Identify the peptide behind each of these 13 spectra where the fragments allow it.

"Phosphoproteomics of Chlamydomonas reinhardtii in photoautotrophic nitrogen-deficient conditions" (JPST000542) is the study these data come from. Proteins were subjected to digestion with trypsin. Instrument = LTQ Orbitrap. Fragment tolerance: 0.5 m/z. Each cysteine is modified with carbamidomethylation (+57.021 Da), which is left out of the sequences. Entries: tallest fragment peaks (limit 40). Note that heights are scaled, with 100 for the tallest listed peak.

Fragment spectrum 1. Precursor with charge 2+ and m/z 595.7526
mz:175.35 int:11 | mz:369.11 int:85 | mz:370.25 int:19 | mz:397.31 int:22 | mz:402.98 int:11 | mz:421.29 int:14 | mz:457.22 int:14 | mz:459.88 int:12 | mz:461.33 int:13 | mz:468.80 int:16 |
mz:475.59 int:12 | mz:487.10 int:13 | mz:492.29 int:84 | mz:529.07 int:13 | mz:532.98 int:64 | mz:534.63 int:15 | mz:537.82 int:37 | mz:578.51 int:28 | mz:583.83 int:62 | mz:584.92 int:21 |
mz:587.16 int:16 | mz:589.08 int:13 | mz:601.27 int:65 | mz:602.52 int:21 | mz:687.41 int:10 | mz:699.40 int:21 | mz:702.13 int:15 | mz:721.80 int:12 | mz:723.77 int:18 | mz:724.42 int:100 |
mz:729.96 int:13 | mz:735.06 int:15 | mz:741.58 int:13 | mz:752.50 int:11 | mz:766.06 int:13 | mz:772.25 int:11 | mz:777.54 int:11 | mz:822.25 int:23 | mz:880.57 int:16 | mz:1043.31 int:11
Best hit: GRYDYS(ph)PPR
Estimated confidence: 95%
Identified fragments: [(175.35, "y1"), (369.11, "y3"), (370.25, "y3 iso1"), (459.88, "b8-H3PO4++"), (492.29, "b4"), (601.27, "y5-H3PO4"), (699.40, "y5"), (724.42, "b6-H3PO4"), (822.25, "b6")]

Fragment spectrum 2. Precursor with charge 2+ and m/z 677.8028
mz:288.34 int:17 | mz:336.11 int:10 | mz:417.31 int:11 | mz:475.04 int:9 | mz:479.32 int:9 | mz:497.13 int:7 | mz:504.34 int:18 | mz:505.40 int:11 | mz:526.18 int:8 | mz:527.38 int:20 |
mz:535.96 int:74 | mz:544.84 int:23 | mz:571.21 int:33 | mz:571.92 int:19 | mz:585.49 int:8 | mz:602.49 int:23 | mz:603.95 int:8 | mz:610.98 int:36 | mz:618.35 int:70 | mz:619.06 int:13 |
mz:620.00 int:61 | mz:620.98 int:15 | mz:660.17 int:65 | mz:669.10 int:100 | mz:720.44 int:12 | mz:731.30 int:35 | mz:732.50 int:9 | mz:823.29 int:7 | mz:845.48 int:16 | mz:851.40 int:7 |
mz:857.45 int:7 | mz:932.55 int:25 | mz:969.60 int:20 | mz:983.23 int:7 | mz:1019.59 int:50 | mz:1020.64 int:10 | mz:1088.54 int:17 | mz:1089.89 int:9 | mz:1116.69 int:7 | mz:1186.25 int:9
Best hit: APS(ph)SSNINSELR
Estimated confidence: 90%
Alternative assignments: APSS(ph)SNINSELR (5%)
Identified fragments (first sequence): [(288.34, "y2"), (336.11, "b3"), (417.31, "y3"), (504.34, "y4"), (526.18, "b6-H3PO4"), (544.84, "y10-H3PO4++"), (618.35, "y5"), (669.10, "p-H2O++"), (731.30, "y6"), (823.29, "a8"), (845.48, "y7"), (851.40, "b8"), (932.55, "y8"), (969.60, "b10-H3PO4"), (1019.59, "y9"), (1020.64, "y9 iso1"), (1088.54, "y10-H3PO4")]

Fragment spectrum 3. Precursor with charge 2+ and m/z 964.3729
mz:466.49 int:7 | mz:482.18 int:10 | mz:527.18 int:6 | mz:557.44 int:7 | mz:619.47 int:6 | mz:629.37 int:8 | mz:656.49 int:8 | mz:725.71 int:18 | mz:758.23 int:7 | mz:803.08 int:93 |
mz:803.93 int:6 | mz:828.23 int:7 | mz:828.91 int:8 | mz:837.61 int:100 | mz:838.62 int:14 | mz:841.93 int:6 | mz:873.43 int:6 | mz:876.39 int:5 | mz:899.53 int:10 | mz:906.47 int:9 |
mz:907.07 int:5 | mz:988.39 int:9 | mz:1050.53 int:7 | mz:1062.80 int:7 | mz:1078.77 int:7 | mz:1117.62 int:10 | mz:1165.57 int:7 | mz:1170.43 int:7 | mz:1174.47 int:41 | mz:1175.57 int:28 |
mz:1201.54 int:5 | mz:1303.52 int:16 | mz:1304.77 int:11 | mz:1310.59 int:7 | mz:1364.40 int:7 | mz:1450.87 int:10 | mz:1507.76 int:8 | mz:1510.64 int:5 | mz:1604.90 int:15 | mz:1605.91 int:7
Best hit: GVS(ph)PGFEGEDDEYYAGR
Estimated confidence: 99%
Identified fragments: [(466.49, "y4"), (527.18, "b6-H3PO4"), (629.37, "y5"), (656.49, "b7-H3PO4"), (725.71, "y12++"), (758.23, "y6"), (803.08, "y14++"), (837.61, "y15-H3PO4++"), (873.43, "y7"), (988.39, "y8"), (1117.62, "y9"), (1170.43, "b11"), (1174.47, "y10"), (1175.57, "y10 iso1"), (1201.54, "b12-H3PO4"), (1303.52, "y11"), (1364.40, "b13-H3PO4"), (1450.87, "y12"), (1507.76, "y13"), (1604.90, "y14"), (1605.91, "y14 iso1")]

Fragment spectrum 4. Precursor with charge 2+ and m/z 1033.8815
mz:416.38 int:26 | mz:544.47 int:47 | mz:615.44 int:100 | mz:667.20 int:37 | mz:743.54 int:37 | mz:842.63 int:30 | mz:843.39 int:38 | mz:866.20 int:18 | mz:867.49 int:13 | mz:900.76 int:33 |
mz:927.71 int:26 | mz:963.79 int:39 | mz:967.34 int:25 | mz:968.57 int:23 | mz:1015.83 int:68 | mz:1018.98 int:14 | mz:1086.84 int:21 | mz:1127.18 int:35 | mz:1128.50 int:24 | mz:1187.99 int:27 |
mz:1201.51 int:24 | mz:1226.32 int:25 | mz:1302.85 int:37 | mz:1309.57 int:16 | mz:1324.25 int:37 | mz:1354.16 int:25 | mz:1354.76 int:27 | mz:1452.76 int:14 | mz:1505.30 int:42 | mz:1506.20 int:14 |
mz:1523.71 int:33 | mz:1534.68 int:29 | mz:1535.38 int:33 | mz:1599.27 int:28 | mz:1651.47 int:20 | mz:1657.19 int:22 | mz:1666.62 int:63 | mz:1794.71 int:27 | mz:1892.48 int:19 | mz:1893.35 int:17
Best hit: (ac)-S(ph)DS(ph)GTDTDDEVQAQIQR
Estimated confidence: 55%
Alternative assignments: (ac)-S(ph)DSGT(ph)DTDDEVQAQIQR (20%); (ac)-SDS(ph)GT(ph)DTDDEVQAQIQR (20%)
Identified fragments (first sequence): [(416.38, "y3"), (544.47, "y4"), (615.44, "y5"), (667.20, "b6-H3PO4"), (743.54, "y6"), (842.63, "y7"), (866.20, "b7"), (1086.84, "y9"), (1201.51, "y10"), (1302.85, "y11"), (1523.71, "b13"), (1666.62, "b15-H3PO4"), (1794.71, "b16-H3PO4")]

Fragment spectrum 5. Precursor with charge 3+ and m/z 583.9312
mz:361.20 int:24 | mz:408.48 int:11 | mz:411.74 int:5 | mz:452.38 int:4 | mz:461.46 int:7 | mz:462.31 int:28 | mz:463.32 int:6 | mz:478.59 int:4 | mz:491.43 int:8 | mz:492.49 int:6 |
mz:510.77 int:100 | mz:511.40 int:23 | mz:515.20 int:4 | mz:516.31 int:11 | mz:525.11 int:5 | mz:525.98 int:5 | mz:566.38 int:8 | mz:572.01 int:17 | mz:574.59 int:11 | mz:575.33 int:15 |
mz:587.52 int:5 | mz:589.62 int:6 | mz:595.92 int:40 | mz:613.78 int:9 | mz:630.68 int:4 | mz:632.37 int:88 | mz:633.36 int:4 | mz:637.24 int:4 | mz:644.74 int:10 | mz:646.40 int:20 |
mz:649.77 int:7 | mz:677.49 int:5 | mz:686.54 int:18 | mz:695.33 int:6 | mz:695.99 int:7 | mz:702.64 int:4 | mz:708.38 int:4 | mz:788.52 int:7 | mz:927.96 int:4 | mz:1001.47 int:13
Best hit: ERS(ph)APPEDGVGITGER
Estimated confidence: 99%
Identified fragments: [(361.20, "y3"), (452.38, "y9++"), (461.46, "b9-H3PO4++"), (462.31, "y4"), (463.32, "y4 iso1"), (575.33, "y5"), (595.92, "b12-H3PO4++"), (613.78, "y12++"), (632.37, "y6"), (633.36, "y6 iso1"), (644.74, "b12++"), (646.40, "b13-H3PO4++"), (686.54, "b13-H2O++"), (695.33, "b13++"), (1001.47, "b9-H2O")]

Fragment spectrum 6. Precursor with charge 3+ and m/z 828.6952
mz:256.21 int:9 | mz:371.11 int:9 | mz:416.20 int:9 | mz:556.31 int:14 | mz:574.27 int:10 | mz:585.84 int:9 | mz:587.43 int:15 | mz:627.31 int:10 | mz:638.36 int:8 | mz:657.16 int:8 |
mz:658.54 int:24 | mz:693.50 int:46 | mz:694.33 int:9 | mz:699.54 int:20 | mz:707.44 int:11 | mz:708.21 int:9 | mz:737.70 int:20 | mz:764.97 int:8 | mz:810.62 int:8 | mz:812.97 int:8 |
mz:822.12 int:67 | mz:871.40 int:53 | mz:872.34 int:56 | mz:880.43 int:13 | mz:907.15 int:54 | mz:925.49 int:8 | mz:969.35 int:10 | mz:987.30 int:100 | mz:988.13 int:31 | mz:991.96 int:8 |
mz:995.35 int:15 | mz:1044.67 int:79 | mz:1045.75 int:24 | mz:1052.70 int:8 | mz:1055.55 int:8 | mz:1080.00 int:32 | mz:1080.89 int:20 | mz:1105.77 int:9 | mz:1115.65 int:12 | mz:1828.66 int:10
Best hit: GT(ph)SADCAVAWDTVEELSAAVSHK
Estimated confidence: 45%
Alternative assignments: GTS(ph)ADCAVAWDTVEELSAAVSHK (45%)
Identified fragments (first sequence): [(371.11, "y3"), (574.27, "b6-H3PO4"), (627.31, "y12-NH3++ or y12-H2O++"), (658.54, "b12++ or y18+++"), (693.50, "y13++"), (699.54, "y7"), (812.97, "y15-H2O++"), (822.12, "y15++"), (871.40, "y16++"), (907.15, "y17++"), (987.30, "y18++"), (1044.67, "y19++"), (1080.00, "y20++")]

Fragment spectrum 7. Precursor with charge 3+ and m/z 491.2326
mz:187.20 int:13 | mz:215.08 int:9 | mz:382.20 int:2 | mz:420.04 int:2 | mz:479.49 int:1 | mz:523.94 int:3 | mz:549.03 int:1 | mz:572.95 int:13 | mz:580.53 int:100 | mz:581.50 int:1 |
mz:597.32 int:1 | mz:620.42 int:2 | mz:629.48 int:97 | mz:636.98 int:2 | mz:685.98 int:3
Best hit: TLLS(ph)VDRSEM(ox)PK
Estimated confidence: 90%
Identified fragments: [(187.20, "a2"), (215.08, "b2"), (420.04, "y10+++"), (523.94, "y9-H3PO4++"), (572.95, "y9++"), (580.53, "y10-H3PO4++"), (629.48, "y10++"), (636.98, "y11-H3PO4++"), (685.98, "y11++")]

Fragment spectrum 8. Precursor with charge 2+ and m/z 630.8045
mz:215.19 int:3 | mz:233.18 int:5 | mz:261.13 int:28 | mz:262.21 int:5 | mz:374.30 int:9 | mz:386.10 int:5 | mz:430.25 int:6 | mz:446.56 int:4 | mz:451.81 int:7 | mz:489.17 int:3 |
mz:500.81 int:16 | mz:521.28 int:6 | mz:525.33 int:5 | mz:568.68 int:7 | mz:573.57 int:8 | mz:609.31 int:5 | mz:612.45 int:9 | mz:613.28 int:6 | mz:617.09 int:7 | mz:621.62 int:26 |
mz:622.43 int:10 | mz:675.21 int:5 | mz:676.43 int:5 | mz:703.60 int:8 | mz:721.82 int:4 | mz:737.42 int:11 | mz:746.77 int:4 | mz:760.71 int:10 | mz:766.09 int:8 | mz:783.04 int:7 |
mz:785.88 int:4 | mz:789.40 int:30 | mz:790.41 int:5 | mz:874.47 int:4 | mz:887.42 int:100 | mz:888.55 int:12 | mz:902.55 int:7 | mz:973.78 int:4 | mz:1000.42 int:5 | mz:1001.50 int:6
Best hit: LFLPS(ph)GLYDR
Estimated confidence: 90%
Identified fragments: [(233.18, "a2"), (261.13, "b2"), (374.30, "b3"), (451.81, "y8-H3PO4++"), (500.81, "y8++"), (525.33, "y9-H3PO4++"), (621.62, "p-H2O++"), (789.40, "y7-H3PO4"), (887.42, "y7"), (888.55, "y7 iso1"), (902.55, "y8-H3PO4"), (1000.42, "y8")]

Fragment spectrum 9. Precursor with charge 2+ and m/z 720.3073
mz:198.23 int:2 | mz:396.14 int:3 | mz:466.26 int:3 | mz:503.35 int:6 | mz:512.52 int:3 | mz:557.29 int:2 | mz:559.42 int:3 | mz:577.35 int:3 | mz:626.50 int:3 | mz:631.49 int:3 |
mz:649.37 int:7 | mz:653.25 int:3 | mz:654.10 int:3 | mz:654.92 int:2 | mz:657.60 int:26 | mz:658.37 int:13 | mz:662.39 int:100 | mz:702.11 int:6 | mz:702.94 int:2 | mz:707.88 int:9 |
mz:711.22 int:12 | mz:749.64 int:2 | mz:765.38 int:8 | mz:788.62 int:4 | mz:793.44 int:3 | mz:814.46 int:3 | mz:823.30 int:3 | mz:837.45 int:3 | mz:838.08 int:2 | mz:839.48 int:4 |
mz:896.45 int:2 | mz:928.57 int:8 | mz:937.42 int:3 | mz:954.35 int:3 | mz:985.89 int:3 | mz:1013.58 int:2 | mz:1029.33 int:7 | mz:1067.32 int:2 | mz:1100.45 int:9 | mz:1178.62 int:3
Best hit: T(ph)TGATYFDDLQK
Estimated confidence: 75%
Alternative assignments: TT(ph)GATYFDDLQK (25%)
Identified fragments (first sequence): [(503.35, "y4"), (577.35, "b6-H3PO4"), (711.22, "p-H2O++"), (765.38, "y6"), (839.48, "b8-H3PO4"), (928.57, "y7"), (937.42, "b8"), (954.35, "b9-H3PO4"), (1067.32, "b10-H3PO4"), (1100.45, "y9")]

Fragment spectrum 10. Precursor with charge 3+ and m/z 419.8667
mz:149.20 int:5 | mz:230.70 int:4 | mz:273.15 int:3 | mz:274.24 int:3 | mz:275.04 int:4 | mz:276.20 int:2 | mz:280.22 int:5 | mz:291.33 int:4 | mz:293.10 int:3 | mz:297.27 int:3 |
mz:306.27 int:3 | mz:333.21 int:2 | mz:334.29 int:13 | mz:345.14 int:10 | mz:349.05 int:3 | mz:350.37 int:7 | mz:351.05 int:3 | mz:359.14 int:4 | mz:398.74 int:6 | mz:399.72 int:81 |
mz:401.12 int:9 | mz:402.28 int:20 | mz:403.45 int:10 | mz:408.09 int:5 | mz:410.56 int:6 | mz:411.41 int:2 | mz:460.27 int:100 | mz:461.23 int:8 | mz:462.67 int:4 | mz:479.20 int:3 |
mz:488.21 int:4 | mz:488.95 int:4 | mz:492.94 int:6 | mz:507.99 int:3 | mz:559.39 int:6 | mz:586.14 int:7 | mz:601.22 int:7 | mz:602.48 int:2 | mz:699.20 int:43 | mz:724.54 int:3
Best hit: AIS(ph)SM(ox)LVDAVR
Estimated confidence: 70%
Alternative assignments: AISS(ph)M(ox)LVDAVR (30%)
Identified fragments (first sequence): [(280.22, "y5++"), (345.14, "y3"), (399.72, "b7++"), (401.12, "y7-H2O++"), (460.27, "y4"), (461.23, "y4 iso1"), (559.39, "y5"), (586.14, "b5"), (601.22, "b6-H3PO4"), (699.20, "b6")]

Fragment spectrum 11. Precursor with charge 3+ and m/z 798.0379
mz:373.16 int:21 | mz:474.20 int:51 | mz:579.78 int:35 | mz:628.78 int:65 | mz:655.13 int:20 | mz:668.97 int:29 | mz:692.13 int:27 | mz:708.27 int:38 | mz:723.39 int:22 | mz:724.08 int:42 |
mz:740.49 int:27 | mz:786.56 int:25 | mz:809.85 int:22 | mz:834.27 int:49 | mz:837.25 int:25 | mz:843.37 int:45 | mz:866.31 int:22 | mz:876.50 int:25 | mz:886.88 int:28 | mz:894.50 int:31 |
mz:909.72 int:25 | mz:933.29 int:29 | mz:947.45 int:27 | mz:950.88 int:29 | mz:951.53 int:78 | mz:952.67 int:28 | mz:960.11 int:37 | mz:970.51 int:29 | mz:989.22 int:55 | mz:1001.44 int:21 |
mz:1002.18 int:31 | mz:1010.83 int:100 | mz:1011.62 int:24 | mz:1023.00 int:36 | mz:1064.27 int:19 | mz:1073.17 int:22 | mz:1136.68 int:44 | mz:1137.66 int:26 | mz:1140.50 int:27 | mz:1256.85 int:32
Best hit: TFS(ph)PDRYPIVGQGWSFTPEK
Estimated confidence: 65%
Alternative assignments: T(ph)FSPDRYPIVGQGWSFTPEK (25%)
Identified fragments (first sequence): [(373.16, "y3"), (628.78, "b10++"), (708.27, "y6"), (723.39, "y13++"), (843.37, "b14++"), (876.50, "y7-H2O"), (886.88, "b15++"), (894.50, "y7"), (947.45, "b7"), (951.53, "y8"), (952.67, "y8 iso1"), (960.11, "b16++"), (989.22, "y17++"), (1001.44, "b17-H2O++"), (1010.83, "b17++"), (1136.68, "y10"), (1137.66, "y10 iso1"), (1140.50, "b9-NH3"), (1256.85, "b10")]

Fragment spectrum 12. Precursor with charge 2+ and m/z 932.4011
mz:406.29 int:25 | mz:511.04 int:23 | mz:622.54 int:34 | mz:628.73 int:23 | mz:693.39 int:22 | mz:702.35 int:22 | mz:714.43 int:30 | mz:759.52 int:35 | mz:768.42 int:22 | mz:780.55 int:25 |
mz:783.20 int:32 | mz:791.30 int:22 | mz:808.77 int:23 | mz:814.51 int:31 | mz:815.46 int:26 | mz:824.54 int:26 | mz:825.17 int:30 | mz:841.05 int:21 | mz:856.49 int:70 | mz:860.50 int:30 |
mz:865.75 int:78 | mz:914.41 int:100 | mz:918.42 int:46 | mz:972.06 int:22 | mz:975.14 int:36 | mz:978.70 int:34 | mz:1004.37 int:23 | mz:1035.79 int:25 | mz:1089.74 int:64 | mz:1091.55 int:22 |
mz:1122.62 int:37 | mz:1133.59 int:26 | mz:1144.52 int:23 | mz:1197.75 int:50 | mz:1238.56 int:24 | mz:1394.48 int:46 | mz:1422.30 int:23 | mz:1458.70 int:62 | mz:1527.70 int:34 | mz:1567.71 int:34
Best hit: TLLAASSSASDSAS(ph)ESGSR
Estimated confidence: 45%
Alternative assignments: TLLAASSSASDS(ph)ASESGSR (25%); TLLAASSSAS(ph)DSASESGSR (10%); TLLAASSSASDSASES(ph)GSR (5%)
Identified fragments (first sequence): [(406.29, "y4"), (702.35, "y6"), (714.43, "b8-NH3"), (860.50, "y8"), (975.14, "y9"), (1004.37, "b11"), (1091.55, "b12"), (1122.62, "y12-H3PO4"), (1133.59, "y11"), (1144.52, "b13-H2O"), (1394.48, "y14"), (1458.70, "b15"), (1527.70, "b16-H2O")]

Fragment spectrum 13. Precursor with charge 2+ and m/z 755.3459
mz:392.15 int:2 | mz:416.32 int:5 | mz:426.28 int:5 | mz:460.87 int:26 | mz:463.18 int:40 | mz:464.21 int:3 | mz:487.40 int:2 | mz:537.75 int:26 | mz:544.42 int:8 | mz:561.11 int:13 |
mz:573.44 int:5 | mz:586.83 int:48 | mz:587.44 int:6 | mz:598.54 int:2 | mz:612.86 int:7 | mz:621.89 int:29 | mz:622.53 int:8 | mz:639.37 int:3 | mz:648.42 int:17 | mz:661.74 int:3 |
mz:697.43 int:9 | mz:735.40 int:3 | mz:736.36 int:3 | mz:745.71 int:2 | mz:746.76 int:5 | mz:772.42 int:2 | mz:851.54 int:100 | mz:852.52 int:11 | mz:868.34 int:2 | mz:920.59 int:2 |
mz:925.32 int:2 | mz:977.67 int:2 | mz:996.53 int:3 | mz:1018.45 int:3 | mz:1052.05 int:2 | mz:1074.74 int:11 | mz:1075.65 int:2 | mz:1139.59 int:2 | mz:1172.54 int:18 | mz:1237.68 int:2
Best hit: VS(ph)APGS(ph)PPLGAGLAR
Estimated confidence: 99%
Identified fragments: [(416.32, "y4"), (426.28, "y9++"), (460.87, "y10-H3PO4++"), (487.40, "y5"), (537.75, "y12-H3PO4++"), (544.42, "y6"), (561.11, "b6-H3PO4"), (573.44, "y13-H3PO4++"), (586.83, "y12++"), (622.53, "y13++"), (639.37, "y7-H2O"), (851.54, "y9"), (852.52, "y9 iso1"), (868.34, "b9-H3PO4"), (920.59, "y10-H3PO4"), (925.32, "b10-H3PO4"), (977.67, "y11-H3PO4"), (996.53, "b11-H3PO4"), (1018.45, "y10"), (1074.74, "y12-H3PO4"), (1172.54, "y12"), (1237.68, "b14-H3PO4")]